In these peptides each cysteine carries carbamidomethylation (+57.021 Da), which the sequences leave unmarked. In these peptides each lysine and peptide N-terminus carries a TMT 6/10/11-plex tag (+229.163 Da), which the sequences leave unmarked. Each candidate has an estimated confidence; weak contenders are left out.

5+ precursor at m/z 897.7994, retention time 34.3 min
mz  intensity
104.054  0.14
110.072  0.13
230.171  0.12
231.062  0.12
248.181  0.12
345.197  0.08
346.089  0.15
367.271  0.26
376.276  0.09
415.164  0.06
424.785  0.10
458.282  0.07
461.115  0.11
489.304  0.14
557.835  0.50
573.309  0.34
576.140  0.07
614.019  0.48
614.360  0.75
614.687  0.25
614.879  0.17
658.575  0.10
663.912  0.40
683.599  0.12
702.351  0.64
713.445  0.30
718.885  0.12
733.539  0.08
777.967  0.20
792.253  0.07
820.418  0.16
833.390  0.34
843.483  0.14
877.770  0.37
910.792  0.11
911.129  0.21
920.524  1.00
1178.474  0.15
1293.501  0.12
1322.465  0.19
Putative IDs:
1. DLDEMDDDDDDDDVGDHDDDHPGMEVVLHEDKK as its M+2 isotope [0.99]
PTMs: only the fixed ones | Molecular formula: C175[13C]12H283N44[15N]3O76S2 | Intensity explained: 81% | Bond coverage: 20 of 32 | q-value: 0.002 | Protein: 116 kDa U5 small nuclear ribonucleoprotein component (EFTUD2, Q15029) | Species: Homo sapiens
Annotated peaks: y1 = 376.276, y2 = 733.539, y2^2+ = 367.271, y3^2+ = 424.785, y4^2+ = 489.304, y5^2+ = 557.835, y7^2+ = 663.912, y8^2+ = 713.445, y9^2+ = 777.967, y10^2+ = 843.483, y12^2+ = 920.524, y12^3+ = 614.019, y17^3+ = 820.418, y19^3+ = 877.770, y20^3+ = 910.792, b1 = 345.197, b2 = 458.282, b3 = 573.309, b4 = 702.351, b5 = 833.390, b8 = 1178.474, b9 = 1293.501, b21^2+ = 1322.465, int. DD = 231.062, int. DDD = 346.089, int. PGME = 415.164, int. DDDD = 461.115, imm M = 104.054, imm H = 110.072, intact tag = 230.171, y20^3+ 13C = 911.129

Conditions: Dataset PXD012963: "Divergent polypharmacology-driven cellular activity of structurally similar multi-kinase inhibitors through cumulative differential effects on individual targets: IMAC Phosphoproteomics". The sample comes from Homo sapiens. Conditions of this sample: strain: NCI-H1155; material: cells; health: lung cancer cell line; dose: 1 µM; time: 3 h; extract: IMAC phosphopeptide enrichment; tmt channels: DMSO vehicle, foretinib, cabozantinib (duplicates each). The digest was prepared with trypsin. Instrument: Q Exactive.